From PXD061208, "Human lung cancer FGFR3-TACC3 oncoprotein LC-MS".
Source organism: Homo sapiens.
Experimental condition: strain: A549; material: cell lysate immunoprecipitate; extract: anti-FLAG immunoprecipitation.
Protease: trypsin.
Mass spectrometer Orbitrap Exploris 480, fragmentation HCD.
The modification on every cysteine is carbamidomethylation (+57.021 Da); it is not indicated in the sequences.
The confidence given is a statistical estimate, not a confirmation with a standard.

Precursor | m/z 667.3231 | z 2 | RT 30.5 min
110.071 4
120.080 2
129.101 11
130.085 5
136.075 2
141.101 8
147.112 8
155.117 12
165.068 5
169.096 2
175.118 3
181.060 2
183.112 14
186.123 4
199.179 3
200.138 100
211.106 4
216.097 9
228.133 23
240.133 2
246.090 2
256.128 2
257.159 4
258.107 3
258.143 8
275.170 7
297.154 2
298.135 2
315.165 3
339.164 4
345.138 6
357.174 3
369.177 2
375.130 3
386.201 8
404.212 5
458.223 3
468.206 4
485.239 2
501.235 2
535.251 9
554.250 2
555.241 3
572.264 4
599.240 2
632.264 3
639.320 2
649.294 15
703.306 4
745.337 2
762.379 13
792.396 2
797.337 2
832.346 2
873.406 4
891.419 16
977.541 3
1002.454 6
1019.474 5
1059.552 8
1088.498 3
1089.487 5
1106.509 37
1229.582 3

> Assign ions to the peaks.
129.101: y1-H2O, 130.085: y1-NH3, 147.112: y1, 200.138: a2, 211.106: b2-NH3, 216.097: internal SQ, 228.133: b2, 246.090: internal NM, 257.159: y2-H2O, 258.107: internal QE, 258.143: y2-NH3, 275.170: y2, 297.154: b3-H2O, 298.135: b3-NH3, 315.165: b3, 339.164: internal ELN-H2O, 345.138: internal SQE, 357.174: internal ELN, 375.130: internal NME, 386.201: y3-H2O, 404.212: y3, 458.223: internal ISQE, 501.235: y8-H2O 2+, 535.251: y4, 554.250: b5-H2O, 555.241: b5-NH3, 572.264: b5, 632.264: y5-NH3, 649.294: y5, 762.379: y6, 873.406: y7-H2O, 891.419: y7, 1002.454: y8-NH3, 1019.474: y8, 1088.498: y9-H2O, 1089.487: y9-NH3, 1106.509: y9

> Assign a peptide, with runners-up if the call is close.
NISQELNMEQK (confidence 99%)

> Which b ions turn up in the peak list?
b2, b3 and b5.

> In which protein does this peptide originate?
PHD finger protein 14 (PHF14, O94880), residues 934 to 944.